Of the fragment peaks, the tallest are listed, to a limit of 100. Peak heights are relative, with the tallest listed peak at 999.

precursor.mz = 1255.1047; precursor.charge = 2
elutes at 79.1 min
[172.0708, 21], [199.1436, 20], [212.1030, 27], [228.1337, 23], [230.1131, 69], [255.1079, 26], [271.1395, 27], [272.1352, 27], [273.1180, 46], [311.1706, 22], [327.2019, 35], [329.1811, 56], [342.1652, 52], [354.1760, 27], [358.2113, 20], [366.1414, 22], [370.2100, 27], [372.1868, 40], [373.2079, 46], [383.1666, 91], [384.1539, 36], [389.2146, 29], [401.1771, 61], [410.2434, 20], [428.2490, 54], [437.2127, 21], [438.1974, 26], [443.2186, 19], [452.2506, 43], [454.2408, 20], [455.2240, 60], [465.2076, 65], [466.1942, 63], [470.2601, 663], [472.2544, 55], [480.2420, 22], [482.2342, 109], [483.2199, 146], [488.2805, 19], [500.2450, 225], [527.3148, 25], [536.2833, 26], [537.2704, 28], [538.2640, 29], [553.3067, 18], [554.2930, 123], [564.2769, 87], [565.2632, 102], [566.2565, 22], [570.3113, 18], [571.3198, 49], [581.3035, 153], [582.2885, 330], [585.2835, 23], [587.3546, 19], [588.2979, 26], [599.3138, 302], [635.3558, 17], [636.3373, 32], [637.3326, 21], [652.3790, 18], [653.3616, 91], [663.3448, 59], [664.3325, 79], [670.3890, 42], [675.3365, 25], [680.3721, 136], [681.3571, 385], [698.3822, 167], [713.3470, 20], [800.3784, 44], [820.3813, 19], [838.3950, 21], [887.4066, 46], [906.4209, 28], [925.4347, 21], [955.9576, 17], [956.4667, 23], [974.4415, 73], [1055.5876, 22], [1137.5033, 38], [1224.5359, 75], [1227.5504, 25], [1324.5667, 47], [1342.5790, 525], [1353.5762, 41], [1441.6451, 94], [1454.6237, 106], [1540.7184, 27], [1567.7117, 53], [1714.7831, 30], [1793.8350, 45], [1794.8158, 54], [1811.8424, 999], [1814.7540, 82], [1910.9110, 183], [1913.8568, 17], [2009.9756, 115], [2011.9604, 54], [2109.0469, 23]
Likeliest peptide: GNTQVVVPFLTESYSSSQDPPEK
Chance of being right: 0.98
Modified residues: none
Molecular formula: C110H169N27O40
Monoisotopic mass: 2508.2020 Da
Explained intensity: 71%
Taxon: Nasonia vitripennis
Neutral mass: 2508.195 Da
Residues whose order the peaks leave open: G1-N2, P21-K23
Identified fragments: y_16 (1811.8424); y_4 (470.2601); b_7-NH3 (681.3571); b_6-NH3 (582.2885); b_6 (599.3138); b_5 (500.2450); y_17 (1910.9110); b_7 (698.3822); b_6-H2O (581.3035); b_5-NH3 (483.2199); b_7-H2O (680.3721); y_18 (2009.9756); b_5-H2O (482.2342); y_13 (1454.6237); b_4-H2O (383.1666); y_11 (1224.5359); y_9 (974.4415); int TQ (230.1131); b_4 (401.1771); int TQV (329.1811); a_5 (472.2544); y_16-NH3 (1794.8158); int TQVV (428.2490); y_14 (1567.7117); a_6 (571.3198); b_3 (273.1180); y_3 (373.2079); y_8 (887.4066); y_16-H2O (1793.8350); y_7 (800.3784); y_4-H2O (452.2506); a_7 (670.3890); y_12 (1353.5762); y_10 (1137.5033); b_4-NH3 (384.1539); int QVV (327.2019); y_15 (1714.7831); y_16^2 (906.4209); int TQ-H2O (212.1030); int QDPP (438.1974); b_3-H2O (255.1079); int PFLTE (588.2979); int PFLTES (675.3365); y_17^2 13C (956.4667); y_19 (2109.0469); int QV (228.1337); y_5 (585.2835); int TQV-H2O (311.1706); b_10 (1055.5876); b_2 (172.0708); int VV (199.1436); y_6 (713.3470); int PFL (358.2113); y_17^2 (955.9576)

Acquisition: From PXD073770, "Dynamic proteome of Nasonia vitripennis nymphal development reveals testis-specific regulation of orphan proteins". The sample is from Nasonia vitripennis. Digestion protease: trypsin. The mass spectrometer used for acquisition was Q Exactive HF.